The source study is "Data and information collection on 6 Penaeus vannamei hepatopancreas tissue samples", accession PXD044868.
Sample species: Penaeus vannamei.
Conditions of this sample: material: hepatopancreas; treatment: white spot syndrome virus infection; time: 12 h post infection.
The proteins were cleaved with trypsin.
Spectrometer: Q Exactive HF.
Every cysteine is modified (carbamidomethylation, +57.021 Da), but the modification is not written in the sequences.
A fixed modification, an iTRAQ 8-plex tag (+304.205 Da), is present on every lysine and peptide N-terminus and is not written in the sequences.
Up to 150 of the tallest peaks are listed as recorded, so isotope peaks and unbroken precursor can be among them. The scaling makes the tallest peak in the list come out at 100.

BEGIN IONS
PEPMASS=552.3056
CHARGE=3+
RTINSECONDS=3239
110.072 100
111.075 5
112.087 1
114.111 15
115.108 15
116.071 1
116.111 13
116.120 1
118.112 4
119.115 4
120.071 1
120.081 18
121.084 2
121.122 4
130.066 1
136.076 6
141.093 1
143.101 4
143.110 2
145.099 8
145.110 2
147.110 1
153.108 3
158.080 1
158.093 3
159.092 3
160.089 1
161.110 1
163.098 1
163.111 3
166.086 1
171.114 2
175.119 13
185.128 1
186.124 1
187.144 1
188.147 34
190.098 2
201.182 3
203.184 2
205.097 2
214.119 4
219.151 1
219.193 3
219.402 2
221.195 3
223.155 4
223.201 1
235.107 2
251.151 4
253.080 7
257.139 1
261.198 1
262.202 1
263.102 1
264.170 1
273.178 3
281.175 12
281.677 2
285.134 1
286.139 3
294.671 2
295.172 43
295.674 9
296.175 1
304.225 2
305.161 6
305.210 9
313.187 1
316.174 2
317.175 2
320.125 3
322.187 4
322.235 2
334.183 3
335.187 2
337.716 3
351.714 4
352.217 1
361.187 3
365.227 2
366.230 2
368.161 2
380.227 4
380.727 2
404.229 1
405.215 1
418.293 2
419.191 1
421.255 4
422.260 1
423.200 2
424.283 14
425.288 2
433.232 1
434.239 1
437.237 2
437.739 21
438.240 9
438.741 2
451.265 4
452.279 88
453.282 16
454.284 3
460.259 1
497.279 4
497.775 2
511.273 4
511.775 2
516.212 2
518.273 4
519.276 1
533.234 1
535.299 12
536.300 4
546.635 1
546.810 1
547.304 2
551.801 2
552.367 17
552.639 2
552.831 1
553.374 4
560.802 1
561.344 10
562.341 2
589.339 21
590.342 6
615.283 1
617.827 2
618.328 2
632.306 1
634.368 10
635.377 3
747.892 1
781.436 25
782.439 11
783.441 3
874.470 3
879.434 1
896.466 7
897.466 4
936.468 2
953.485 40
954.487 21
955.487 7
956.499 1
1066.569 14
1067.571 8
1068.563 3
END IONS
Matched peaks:
175.119  y1 +R
322.187  y2 +F
421.255  y3 +V
535.299  y4 +N
634.368  y5 +V
781.436  y6 +F
896.466  y7 +D
953.485  y8 +G
1066.569  y9 +L
452.279  b1 +F
589.339  b2 +H
295.172  b2++
351.714  b3++ +L
380.227  b4++ +G
874.470  b5 +D
437.739  b5++
511.273  b6++ +F
560.802  b7++ +V
617.827  b8++ +N
158.093  y1-NH3
305.161  y2-NH3
404.229  y3-NH3
518.273  y4-NH3
879.434  y7-NH3
936.468  y8-NH3
424.283  a1
561.344  a2
546.635  prec-NH3+++
171.114  internal LG
186.124  internal VN-CO
214.119  internal VN
223.155  internal HL-CO
235.107  internal DF-CO
251.151  internal HL
263.102  internal DF
286.139  internal LGD
313.187  internal VNV
320.125  internal GDF
361.187  internal FVN
419.191  internal GDFV
423.200  internal HLGD
460.259  internal FVNV
110.072  imm. H
112.087  imm. R-NH3
305.210  tag ion
114.111  reporter
115.108  reporter
116.111  reporter
116.120  reporter
118.112  reporter
119.115  reporter
121.122  reporter
111.075  imm. H iso1
295.674  b2++ iso1
296.175  b2++ iso2
352.217  b3++ iso1
380.727  b4++ iso1
422.260  y3 iso1
425.288  a1 iso1
438.240  b5++ iso1
438.741  b5++ iso2
453.282  b1 iso1
454.284  b1 iso2
511.775  b6++ iso1
519.276  y4-NH3 iso1
536.300  y4 iso1
590.342  b2 iso1
618.328  b8++ iso1
782.439  y6 iso1
783.441  y6 iso2
897.466  y7 iso1
954.487  y8 iso1
955.487  y8 iso2
956.499  y8 iso3
1067.571  y9 iso1
Sequence: FHLGDFVNVFR 0.99
Modifications: only the fixed ones | Calculated monoisotopic mass: 1653.8934 Da | Intensity explained: 75% | Backbone bonds with an ion: 10 of 10 | Source protein: DNA damage-binding protein 1 (C7M84_008997, A0A3R7QA81) | Protein's organism: Penaeus vannamei | Neutral mass: 1653.895 Da